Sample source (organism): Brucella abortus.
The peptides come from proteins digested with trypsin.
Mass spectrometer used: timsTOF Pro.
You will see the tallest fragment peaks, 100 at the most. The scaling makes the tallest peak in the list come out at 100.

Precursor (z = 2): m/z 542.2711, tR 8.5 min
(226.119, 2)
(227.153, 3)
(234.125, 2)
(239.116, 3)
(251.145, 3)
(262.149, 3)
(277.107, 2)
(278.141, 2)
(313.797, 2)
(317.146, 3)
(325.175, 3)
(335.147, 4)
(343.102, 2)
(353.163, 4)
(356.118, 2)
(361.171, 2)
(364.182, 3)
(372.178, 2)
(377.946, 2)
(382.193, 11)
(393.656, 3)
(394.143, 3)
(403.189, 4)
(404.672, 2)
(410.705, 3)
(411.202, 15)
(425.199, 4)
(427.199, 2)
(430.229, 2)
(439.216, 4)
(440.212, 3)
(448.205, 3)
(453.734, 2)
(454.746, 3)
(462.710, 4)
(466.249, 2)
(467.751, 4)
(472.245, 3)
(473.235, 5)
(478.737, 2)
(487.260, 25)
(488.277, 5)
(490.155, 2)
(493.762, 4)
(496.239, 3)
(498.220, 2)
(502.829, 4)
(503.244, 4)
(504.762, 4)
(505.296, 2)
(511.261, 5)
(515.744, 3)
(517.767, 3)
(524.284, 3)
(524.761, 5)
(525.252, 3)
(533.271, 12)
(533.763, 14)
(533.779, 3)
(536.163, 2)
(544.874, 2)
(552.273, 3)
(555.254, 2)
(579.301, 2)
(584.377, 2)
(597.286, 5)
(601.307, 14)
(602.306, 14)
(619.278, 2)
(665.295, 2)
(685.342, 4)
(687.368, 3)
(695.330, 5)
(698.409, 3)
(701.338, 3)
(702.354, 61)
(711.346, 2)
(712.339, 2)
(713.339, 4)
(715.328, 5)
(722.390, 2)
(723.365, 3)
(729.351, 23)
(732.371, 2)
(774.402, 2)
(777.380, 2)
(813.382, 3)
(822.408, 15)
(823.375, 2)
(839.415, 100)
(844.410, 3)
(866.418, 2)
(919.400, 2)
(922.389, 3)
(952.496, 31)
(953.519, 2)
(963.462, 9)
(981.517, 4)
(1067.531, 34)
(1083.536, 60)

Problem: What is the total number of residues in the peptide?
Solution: Its length is 9 residues.

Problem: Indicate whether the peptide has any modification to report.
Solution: Negative.

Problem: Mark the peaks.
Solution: 262.149 = y2 +SR | 487.260 = y4 +PQ | 601.307 = y5 +N | 702.354 = y6 +T | 839.415 = y7 +H | 952.496 = y8 +L | 382.193 = b3 +MLH | 597.286 = b5 +TN | 822.408 = b7 +PQ | 411.202 = y7-H2O^2 | 467.751 = y8-H2O^2 | 364.182 = b3-H2O | 403.189 = b7-NH3^2 | 533.271 = precursor-H2O^2 | 533.763 = precursor-NH3^2 | 1083.536 = precursor | 226.119 = int(PQ) | 239.116 = int(HT)

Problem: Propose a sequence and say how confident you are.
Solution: MLHTNPQSR
Est. probability: 99%